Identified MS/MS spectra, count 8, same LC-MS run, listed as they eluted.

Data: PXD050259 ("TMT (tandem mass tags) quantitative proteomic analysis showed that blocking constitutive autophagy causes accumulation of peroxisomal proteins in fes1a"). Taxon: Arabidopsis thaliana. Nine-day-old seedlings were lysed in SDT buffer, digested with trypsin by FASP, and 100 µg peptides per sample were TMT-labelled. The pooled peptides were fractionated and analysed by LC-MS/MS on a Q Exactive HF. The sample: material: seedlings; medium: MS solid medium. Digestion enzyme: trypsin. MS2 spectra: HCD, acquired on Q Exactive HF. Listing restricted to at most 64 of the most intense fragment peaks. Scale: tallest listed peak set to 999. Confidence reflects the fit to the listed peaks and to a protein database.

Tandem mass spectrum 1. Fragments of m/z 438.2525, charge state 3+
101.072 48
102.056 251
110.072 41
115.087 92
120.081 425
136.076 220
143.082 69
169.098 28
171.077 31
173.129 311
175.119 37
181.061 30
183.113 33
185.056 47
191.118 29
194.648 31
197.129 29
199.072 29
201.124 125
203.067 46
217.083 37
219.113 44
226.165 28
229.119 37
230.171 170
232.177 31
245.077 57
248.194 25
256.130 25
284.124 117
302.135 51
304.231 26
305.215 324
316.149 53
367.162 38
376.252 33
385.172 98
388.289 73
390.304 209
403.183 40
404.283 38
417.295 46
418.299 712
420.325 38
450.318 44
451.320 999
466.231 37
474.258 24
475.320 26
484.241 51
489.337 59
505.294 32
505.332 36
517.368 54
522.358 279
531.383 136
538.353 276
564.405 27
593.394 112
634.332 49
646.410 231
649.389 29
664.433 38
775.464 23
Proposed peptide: TVDSVFAAAK(+304.21) (very high)
Marked peaks: 451.320 = y1, 120.081 = immonium F, 305.215 = cleaved tag, 173.129 = a2, 522.358 = y2, 201.124 = b2, 284.124 = internal VDS-H2O, 593.394 = y3, 385.172 = b4-H2O, 316.149 = b3, 484.241 = b5-H2O, 302.135 = internal VDS, 403.183 = b4, 664.433 = y4, 505.332 = y2-NH3, 183.113 = b2-H2O, 226.165 = y1++

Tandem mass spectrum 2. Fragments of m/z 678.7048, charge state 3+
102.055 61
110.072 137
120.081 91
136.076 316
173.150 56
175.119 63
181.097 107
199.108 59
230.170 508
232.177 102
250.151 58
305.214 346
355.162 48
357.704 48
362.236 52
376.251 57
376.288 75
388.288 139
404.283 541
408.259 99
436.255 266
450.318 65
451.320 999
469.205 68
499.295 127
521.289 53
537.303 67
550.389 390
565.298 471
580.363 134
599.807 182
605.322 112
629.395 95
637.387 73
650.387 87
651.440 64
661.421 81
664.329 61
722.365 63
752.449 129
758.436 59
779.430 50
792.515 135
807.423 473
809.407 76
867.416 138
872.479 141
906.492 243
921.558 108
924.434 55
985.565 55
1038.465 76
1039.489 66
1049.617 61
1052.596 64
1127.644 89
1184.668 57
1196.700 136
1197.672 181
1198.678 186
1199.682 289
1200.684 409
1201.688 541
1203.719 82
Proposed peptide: (+304.21)-SESNSDNLMVTVK(+304.21) isolated at M+2 (very high)
Marked peaks: 451.320 = y1, 550.389 = y2, 305.214 = cleaved tag, 1038.465 = b7, 809.407 = b5, 651.440 = y3, 722.365 = b4, 102.055 = immonium E, 924.434 = b6, 521.289 = b2

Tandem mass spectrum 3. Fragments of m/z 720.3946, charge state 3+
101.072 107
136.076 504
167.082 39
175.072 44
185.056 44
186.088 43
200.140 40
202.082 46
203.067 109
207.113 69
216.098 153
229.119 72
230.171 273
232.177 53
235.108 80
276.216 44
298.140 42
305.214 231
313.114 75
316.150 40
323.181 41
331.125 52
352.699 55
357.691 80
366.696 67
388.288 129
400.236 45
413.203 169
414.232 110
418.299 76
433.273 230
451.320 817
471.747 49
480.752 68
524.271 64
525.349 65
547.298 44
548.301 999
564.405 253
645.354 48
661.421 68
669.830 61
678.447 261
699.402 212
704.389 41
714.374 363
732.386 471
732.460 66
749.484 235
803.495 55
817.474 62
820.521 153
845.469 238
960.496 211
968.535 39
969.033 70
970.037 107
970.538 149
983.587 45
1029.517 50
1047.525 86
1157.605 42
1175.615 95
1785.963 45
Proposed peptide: (+304.21)-QDPSLDSQYAANLK(+304.21) isolated at M+1 (very high)
Marked peaks: 548.301 = b2, 451.320 = y1, 136.076 = immonium Y, 732.386 = b4, 678.447 = y3, 564.405 = y2, 845.469 = b5, 749.484 = y4, 305.214 = cleaved tag, 433.273 = b1, 960.496 = b6, 413.203 = internal DPSL, 216.098 = internal SQ, 820.521 = y5, 203.067 = internal DS, 101.072 = immonium Q, 1047.525 = b7, 235.108 = internal YA, 313.114 = internal DSQ-H2O, 229.119 = internal LD, 207.113 = internal YA-CO, 661.421 = y3-NH3, 732.460 = y4-NH3, 817.474 = a5, 803.495 = y5-NH3, 331.125 = internal DSQ, 1029.517 = b7-H2O, 645.354 = b3, 983.587 = y6, 175.072 = internal DS-CO, 185.056 = internal DS-H2O, 186.088 = internal AN, 298.140 = internal SLD-H2O, 704.389 = a4, 316.150 = internal SLD

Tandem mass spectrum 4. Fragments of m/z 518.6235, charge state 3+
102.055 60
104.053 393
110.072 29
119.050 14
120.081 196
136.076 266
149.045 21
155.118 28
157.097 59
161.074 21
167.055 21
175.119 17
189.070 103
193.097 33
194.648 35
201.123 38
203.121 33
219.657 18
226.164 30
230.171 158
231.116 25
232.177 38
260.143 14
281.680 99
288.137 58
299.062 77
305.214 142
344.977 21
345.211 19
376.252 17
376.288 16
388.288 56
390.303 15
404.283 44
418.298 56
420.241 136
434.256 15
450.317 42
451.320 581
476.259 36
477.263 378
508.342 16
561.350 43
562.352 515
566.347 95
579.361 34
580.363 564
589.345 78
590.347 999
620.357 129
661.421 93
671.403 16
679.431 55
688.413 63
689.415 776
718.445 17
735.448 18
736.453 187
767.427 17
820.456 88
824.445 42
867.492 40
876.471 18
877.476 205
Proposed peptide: (+304.21)-VTDFGYDK(+304.21) isolated at M+1 (very high)
Marked peaks: 451.320 = y1, 136.076 = immonium Y, 120.081 = immonium F, 305.214 = cleaved tag, 620.357 = b3, 566.347 = y2, 404.283 = b1, 824.445 = b5, 226.164 = y1++, 767.427 = b4, 376.288 = a1

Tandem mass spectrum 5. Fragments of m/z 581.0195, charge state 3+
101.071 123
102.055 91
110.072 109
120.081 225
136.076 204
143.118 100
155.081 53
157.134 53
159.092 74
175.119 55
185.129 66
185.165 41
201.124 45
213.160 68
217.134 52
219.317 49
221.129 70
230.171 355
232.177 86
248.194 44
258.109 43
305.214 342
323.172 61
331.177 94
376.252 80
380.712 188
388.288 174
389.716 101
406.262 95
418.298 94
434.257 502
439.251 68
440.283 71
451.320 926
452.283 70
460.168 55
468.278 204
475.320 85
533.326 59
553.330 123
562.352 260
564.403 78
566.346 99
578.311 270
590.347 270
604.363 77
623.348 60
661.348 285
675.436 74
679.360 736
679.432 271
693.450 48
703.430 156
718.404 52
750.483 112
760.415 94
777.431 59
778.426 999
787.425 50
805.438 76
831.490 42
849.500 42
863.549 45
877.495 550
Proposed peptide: (+304.21)-GTDTVVLAVEK(+304.21) isolated at M+1 (very high)
Marked peaks: 778.426 = b5, 451.320 = y1, 679.360 = b4, 877.495 = b6, 305.214 = cleaved tag, 661.348 = b4-H2O, 679.432 = y3, 578.311 = b3, 562.352 = y2-H2O, 760.415 = b5-H2O, 102.055 = immonium E, 213.160 = internal VL, 185.129 = internal LA, 157.134 = internal LA-CO, 201.124 = internal TV, 863.549 = y5, 849.500 = a6, 185.165 = internal VL-CO

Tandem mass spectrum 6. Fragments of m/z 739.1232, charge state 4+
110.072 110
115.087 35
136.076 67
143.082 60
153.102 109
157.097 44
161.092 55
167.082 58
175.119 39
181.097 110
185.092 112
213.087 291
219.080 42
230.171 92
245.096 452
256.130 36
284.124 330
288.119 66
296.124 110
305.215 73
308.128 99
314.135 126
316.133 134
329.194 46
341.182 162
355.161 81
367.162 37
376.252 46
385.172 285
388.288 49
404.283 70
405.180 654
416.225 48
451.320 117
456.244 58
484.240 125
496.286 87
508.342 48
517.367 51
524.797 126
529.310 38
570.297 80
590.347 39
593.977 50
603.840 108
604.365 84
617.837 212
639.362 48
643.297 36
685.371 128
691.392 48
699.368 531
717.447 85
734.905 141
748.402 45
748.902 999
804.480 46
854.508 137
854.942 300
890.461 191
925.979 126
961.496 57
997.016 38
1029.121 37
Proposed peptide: (+304.21)-AVEIHHGWYVPDAAAAAPSEAVPM(+15.99)AA isolated at M+2 (very high)
Marked peaks: 748.902 = b10++, 405.180 = y4, 699.368 = b9++, 245.096 = internal PM(+15.99), 284.124 = internal PDA, 854.942 = b12++, 213.087 = internal PD, 385.172 = internal APSE, 617.837 = b8++, 890.461 = b13++, 341.182 = y4-CH4SO, 854.508 = b5, 316.133 = internal PM(+15.99)A, 524.797 = b7++, 925.979 = b14++, 314.135 = internal PSE, 484.240 = internal PSEAV, 185.092 = internal PS, 296.124 = internal PSE-H2O, 110.072 = immonium H, 308.128 = y3, 496.286 = b6++, 717.447 = b4, 604.365 = b3, 355.161 = internal PDAA, 570.297 = b12+++, 305.215 = cleaved tag, 136.076 = immonium Y, 288.119 = internal SEA, 143.082 = y2-H2O, 167.082 = internal PS-H2O, 961.496 = b15++, 161.092 = y2, 593.977 = b13+++, 376.252 = b1, 157.097 = internal PS-CO, 219.080 = internal M(+15.99)A, 997.016 = b16++, 256.130 = internal APS

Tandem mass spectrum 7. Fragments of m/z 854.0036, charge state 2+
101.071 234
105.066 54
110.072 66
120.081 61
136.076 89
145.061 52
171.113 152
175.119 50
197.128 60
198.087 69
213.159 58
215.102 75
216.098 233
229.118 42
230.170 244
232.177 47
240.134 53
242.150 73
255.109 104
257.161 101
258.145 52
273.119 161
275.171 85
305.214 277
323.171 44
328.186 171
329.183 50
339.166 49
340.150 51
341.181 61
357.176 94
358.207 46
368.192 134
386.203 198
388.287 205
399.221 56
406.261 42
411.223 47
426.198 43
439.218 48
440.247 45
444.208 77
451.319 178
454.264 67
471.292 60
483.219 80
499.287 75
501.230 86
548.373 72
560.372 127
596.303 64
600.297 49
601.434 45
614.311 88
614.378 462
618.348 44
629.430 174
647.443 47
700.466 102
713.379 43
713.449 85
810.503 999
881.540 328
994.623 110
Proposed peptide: LGSQLDVLAPVK(+304.21)Y (very high)
Marked peaks: 810.503 = y4, 614.378 = y2, 881.540 = y5, 305.214 = cleaved tag, 101.071 = immonium Q, 386.203 = b4, 629.430 = internal PVK(+304.21), 328.186 = internal LDV, 273.119 = internal GSQ, 171.113 = b2, 368.192 = b4-H2O, 994.623 = y6, 255.109 = internal GSQ-H2O, 700.466 = internal APVK(+304.21), 357.176 = internal QLD, 136.076 = immonium Y, 614.311 = b6, 713.449 = y3, 444.208 = internal SQLD, 499.287 = b5, 596.303 = b6-H2O, 471.292 = a5, 399.221 = internal DVLA, 240.134 = b3-H2O, 258.145 = b3, 329.183 = internal SQL, 358.207 = a4, 713.379 = b7

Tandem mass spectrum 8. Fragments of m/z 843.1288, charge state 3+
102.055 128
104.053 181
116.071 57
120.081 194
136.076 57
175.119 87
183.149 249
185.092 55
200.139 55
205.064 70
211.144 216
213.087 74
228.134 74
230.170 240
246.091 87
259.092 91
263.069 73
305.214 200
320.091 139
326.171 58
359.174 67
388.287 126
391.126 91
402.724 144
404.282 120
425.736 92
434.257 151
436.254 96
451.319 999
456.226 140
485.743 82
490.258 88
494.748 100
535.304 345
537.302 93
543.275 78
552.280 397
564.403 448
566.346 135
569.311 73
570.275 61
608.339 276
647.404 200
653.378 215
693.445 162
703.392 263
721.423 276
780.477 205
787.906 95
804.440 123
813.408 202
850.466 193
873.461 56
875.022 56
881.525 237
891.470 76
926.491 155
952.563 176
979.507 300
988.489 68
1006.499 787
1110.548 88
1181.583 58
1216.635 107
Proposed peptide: (+304.21)-ETPATSDPLMNLATSEIK(+304.21) isolated at M+1 (very high)
Marked peaks: 451.319 = y1, 1006.499 = b7, 564.403 = y2, 535.304 = b2, 703.392 = b4, 183.149 = internal PL-CO, 881.525 = y5, 211.144 = internal PL, 780.477 = y4, 305.214 = cleaved tag, 104.053 = immonium M, 952.563 = y6, 693.445 = y3, 434.257 = b1, 456.226 = internal PLMN, 102.055 = immonium E, 804.440 = b5, 1216.635 = b9, 246.091 = internal MN, 891.470 = b6, 213.087 = internal DP, 228.134 = internal NL, 569.311 = internal PLMNL, 988.489 = b7-H2O, 359.174 = internal LMN, 326.171 = internal DPL, 873.461 = b6-H2O, 200.139 = internal NL-CO, 185.092 = internal DP-CO